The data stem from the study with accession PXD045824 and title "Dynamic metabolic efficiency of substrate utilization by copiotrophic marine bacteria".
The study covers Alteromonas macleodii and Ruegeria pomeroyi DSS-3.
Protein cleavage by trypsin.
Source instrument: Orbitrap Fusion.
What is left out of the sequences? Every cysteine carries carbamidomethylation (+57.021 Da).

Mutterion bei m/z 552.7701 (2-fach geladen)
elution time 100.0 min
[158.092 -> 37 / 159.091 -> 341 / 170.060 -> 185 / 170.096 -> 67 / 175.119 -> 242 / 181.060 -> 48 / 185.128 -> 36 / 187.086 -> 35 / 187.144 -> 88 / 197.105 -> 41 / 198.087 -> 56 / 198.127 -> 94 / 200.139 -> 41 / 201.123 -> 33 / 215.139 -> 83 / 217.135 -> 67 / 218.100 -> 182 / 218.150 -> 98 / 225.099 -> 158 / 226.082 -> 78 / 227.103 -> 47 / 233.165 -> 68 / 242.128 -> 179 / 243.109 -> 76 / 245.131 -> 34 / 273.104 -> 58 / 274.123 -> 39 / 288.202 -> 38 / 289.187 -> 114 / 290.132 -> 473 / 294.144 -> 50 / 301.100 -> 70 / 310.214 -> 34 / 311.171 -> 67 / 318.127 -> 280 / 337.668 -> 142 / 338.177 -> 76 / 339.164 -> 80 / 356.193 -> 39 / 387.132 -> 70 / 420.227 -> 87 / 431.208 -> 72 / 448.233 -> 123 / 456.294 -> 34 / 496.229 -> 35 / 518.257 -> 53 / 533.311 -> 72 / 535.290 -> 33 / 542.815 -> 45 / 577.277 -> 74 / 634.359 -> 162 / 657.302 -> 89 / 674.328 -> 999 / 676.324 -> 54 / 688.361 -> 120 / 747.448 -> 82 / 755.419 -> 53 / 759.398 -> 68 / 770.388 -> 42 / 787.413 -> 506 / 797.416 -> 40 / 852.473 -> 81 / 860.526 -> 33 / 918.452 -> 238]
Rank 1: WMLPECLR
Certainty: 99%
Next best: none
Theoretical neutral mass: 1103.5256 Da
Mass error: +0.0 ppm
Share of listed intensity explained: 55%
Protein: Adenylate/guanylate cyclase (SPOA0207, Q5LL22)
Location: 993-1000
Order taken from the database: none
Marked peaks:
  158.092 y1-NH3+
  159.091 imm. W
  175.119 y1+
  217.135 internal-ML-CO
  227.103 internal-PE
  245.131 internal-ML
  274.123 internal-CL
  288.202 y2+
  290.132 a2+
  318.127 b2+
  337.668 y5++
  387.132 internal-PEC
  431.208 b3+
  448.233 y3+
  577.277 y4+
  657.302 b5+
  674.328 y5+
  770.388 y6-NH3+
  787.413 y6+
  918.452 y7+
Probable second peptide in the scan: QNLLTLMAAK, charge 2, m/z 551.82; its peaks: y2+ 218.150, b2+ 243.109, y3+ 289.187, b3+ 356.193, y4+ 420.227, y5+ 533.311, y6+ 634.359, y8+ 860.526